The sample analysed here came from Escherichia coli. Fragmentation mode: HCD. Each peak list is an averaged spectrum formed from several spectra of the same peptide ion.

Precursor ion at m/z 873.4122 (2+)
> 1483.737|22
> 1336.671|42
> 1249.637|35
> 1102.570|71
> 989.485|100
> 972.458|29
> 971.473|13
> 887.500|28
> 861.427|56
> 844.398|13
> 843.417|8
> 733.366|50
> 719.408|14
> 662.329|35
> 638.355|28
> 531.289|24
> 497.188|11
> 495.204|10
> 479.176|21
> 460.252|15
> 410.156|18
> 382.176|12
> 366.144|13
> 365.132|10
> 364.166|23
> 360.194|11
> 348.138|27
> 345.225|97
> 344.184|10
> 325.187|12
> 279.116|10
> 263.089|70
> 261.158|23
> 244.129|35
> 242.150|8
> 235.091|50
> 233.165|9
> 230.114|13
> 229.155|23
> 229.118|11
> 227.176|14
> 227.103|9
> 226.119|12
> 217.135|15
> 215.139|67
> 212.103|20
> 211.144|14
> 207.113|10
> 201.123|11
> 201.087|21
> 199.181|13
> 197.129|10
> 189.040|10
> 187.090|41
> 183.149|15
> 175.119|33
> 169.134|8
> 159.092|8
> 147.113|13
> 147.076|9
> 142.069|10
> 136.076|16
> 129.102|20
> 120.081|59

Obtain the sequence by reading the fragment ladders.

Precursor m/z 873.4122 at 2+ works out to 1744.810 Da neutral mass.

Series: y; read from: C-terminus; start: water plus a proton (19.018):
y1 175.119: +156.101 = R
y3 345.225: +170.106 = maybe A + V, or G + L/I; order not shown
y4 460.252: +115.027 = D
y5 531.289: +71.037 = A
y6 662.329: +131.040 = M
y7 733.366: +71.037 = A
y8 861.427: +128.061 = Q
y9 989.485: +128.058 = Q
y10 1102.570: +113.085 = L/I
y11 1249.637: +147.067 = F
y12 1336.671: +87.034 = S
y13 1483.737: +147.066 = F
MH+ exceeds the last y ion by 262.08, corresponding to maybe D + F, or D + M(+15.99), or M + M; order not shown

b series | from N-terminus | start H+ (1.007):
b2 263.089: +262.082 = maybe D + F, or D + M(+15.99), or M + M; order not shown
b3 410.156: +147.067 = F
b4 497.188: +87.032 = S

That gives {262.082}FSFLQQAMAD{170.106}R; these steps do not settle the rest. I and L are not distinguished.

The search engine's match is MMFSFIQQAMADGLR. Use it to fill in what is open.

262.082: MM, 262.081 by calculation
170.106: GL, 170.106 by calculation
Calculated mass 1744.810 Da; observed 1744.810 Da.

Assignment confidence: 99%
Fragment ions: immonium F 120.081, y1 175.119, internal-FI-CO 233.165, a2 235.091, internal-IQ 242.150, internal-FI 261.158, b2 263.089, internal-MF 279.116, y3 345.225, internal-MFS-H2O 348.138, internal-FSF-H2O 364.166, internal-MFS 366.144, internal-FSF 382.176, b3 410.156, y4 460.252, b4-H2O 479.176, b4 497.188, y5 531.289, y6 662.329, y7 733.366, y8-H2O 843.417, y8-NH3 844.398, y8 861.427, y9-H2O 971.473, y9-NH3 972.458, y9 989.485, y10 1102.570, y11 1249.637, y12 1336.671, y13 1483.737